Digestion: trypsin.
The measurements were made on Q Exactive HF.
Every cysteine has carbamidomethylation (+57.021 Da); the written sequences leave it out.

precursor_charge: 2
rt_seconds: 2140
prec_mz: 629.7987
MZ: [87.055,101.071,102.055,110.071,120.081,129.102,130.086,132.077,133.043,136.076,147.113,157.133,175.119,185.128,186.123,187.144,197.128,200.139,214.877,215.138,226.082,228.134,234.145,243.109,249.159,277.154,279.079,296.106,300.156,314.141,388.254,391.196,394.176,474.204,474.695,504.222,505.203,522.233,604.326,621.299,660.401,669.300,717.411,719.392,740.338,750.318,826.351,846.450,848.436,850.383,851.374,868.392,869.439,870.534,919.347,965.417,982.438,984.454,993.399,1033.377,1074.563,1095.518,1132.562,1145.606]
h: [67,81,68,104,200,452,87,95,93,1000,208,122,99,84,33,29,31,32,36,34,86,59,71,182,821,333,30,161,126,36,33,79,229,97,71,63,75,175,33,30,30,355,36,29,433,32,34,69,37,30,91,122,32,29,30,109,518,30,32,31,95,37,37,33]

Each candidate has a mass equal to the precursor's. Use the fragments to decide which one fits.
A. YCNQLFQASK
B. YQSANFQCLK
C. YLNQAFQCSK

Choice C, YLNQAFQCSK.

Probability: 99%
Labelled peaks: {"87.055": "immonium N", "101.071": "immonium Q", "120.081": "immonium F", "129.102": "y1-H2O", "130.086": "y1-NH3", "133.043": "immonium C(cam)", "136.076": "immonium Y", "147.113": "y1", "200.139": "int. LN-CO", "228.134": "int. LN", "234.145": "y2", "243.109": "int. NQ", "249.159": "a2", "277.154": "b2", "391.196": "b3", "394.176": "y3", "504.222": "y4-H2O", "505.203": "y4-NH3", "522.233": "y4", "669.300": "y5", "740.338": "y6", "850.383": "y7-H2O", "851.374": "y7-NH3", "868.392": "y7", "965.417": "y8-NH3", "982.438": "y8", "1095.518": "y9"}
Probable second peptide in the scan: IADLELAEKEK/2 at m/z 629.85, with b2 185.128, b3 300.156, y5 604.326, y6 717.411, y7 846.450, y9 1074.563, y10 1145.606